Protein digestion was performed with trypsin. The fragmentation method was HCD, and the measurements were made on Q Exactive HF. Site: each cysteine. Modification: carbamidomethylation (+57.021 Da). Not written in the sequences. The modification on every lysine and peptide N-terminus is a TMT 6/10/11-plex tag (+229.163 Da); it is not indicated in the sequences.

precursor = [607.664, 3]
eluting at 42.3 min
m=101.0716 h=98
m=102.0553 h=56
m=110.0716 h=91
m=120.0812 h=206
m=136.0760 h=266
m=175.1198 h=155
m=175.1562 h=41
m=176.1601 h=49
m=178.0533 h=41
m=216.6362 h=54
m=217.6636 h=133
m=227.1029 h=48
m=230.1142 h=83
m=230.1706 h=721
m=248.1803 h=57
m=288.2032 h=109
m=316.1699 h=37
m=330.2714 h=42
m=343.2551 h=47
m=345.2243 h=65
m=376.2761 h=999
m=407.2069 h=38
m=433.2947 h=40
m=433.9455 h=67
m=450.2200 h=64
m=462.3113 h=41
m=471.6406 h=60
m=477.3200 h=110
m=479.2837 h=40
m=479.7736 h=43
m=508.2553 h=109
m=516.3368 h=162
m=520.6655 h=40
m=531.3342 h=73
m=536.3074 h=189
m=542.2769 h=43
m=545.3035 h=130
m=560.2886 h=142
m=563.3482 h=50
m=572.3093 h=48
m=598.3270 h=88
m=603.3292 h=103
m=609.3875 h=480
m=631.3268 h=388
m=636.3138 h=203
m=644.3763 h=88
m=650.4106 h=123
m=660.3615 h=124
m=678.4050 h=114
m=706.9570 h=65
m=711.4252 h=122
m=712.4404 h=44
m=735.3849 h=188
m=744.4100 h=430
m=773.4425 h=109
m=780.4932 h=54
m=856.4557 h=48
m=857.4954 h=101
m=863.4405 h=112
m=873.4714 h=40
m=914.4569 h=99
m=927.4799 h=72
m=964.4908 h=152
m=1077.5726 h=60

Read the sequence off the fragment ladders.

The precursor ion at m/z 607.664 carries charge 3+, so its neutral mass is 1819.970 Da.

From the C-terminus, the y series, with water plus one proton (19.018) as its origin:
y1 175.1198: +156.1020 = R
y3 407.2069: +232.0871 = a mass that would fit M + T
y4 508.2553: +101.0484 = T
y5 636.3138: +128.0585 = Q
y6 735.3849: +99.0711 = V
y7 863.4405: +128.0556 = Q
y8 964.4908: +101.0503 = T
y9 1077.5726: +113.0818 = L/I
From the last y ion to the intact peptide (MH+): 743.40 = a stretch that the mass alone does not identify

b series, N-terminal end first, starting from the mass of a proton (1.007):
b(n) 560.2886: +559.2813 = a stretch that the mass alone does not identify
b(n) 631.3268: +71.0382 = A
b(n) 744.4100: +113.0832 = L/I
b(n) 857.4954: +113.0854 = L/I

Partial sequence: {559.2813}ALLTQVQT{232.0871}R. Read L as L or I.

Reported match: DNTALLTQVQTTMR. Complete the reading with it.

559.2813 Da is (tmt)-DNT, whose residues add up to 559.280.
232.0871 Da is TM, whose residues add up to 232.088.
The whole peptide comes to 1819.966 Da, against 1819.970 measured.

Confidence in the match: near certain
Labelled peaks:
175.1198 → y1
407.2069 → y3
508.2553 → y4
636.3138 → y5
735.3849 → y6
863.4405 → y7
964.4908 → y8
1077.5726 → y9
560.2886 → b3
631.3268 → b4
744.4100 → b5
857.4954 → b6
542.2769 → b3-H2O
603.3292 → a4
101.0716 → imm Q
230.1706 → intact tag